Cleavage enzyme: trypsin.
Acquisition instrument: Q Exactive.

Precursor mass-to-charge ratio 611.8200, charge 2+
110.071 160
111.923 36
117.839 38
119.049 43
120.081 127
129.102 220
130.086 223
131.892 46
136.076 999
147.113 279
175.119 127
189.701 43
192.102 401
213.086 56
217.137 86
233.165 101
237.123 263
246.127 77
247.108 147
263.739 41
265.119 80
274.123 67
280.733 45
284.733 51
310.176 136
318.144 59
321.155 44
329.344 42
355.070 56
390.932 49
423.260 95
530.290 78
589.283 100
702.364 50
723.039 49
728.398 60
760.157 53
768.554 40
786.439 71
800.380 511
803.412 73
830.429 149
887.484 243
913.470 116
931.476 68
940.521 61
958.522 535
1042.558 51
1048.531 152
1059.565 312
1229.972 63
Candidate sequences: {"YTATLLDIYK with a sodium ion in place of a proton (+21.982 Da) (unlocalised)": 0.90}
Precursor neutral mass: 1221.625 Da
Ion assignments: {"129.102": "y1-H2O", "130.086": "y1-NH3", "136.076": "imm Y", "147.113": "y1", "237.123": "a2", "247.108": "b2-H2O", "265.119": "b2", "310.176": "y2", "318.144": "b3-H2O", "423.260": "y3", "530.290": "y9++", "786.439": "y6", "800.380": "b7", "887.484": "y7", "913.470": "b8", "940.521": "y8-H2O", "958.522": "y8", "1059.565": "y9"}